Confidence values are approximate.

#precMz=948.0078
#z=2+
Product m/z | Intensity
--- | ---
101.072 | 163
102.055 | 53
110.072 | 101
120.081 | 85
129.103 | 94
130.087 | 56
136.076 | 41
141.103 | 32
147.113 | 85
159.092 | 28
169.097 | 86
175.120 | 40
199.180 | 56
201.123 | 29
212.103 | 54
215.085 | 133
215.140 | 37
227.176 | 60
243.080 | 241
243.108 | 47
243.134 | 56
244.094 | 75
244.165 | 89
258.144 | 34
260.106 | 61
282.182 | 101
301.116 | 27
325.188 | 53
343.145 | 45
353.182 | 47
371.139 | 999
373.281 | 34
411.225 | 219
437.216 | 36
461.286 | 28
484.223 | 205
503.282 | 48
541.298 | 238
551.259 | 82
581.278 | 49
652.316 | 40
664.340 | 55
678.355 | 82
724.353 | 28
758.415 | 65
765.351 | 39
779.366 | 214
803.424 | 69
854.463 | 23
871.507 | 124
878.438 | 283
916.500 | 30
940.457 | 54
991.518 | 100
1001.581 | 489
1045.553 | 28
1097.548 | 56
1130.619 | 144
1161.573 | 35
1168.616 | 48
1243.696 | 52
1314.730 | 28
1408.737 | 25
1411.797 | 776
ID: C[Pyro-carbamidomethyl]VQLPALEPLLHPEAPK
Confidence: 75%
Alternative assignments: -
Neutral mass: 1894.001 Da
Ions assigned: 101.072: immonium Q; 102.055: immonium E; 110.072: immonium H; 129.103: y1-H2O; 130.087: y1-NH3; 141.103: int PA-CO; 147.113: y1; 169.097: int PA; 199.180: int LL-CO; 215.085: a2; 215.140: int LE-CO; 227.176: int LL; 243.080: b2; 243.134: int LE; 244.165: y2; 282.182: int LPA; 343.145: a3; 371.139: b3; 411.225: int PALE; 461.286: int PLLH; 484.223: b4; 541.298: y5; 581.278: b5; 652.316: b6; 678.355: y6; 1001.581: y9; 1130.619: y10; 1243.696: y11; 1314.730: y12; 1411.797: y13

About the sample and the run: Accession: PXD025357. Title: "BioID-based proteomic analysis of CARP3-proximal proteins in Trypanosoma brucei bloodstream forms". The sample material stems from Trypanosoma brucei. Sample details: material: cells; time: bloodstream form. Proteins were subjected to digestion with trypsin. Recorded on Q Exactive. These are deconvoluted peaks, so an ion of higher charge, the precursor included, can appear at its 1+ m/z.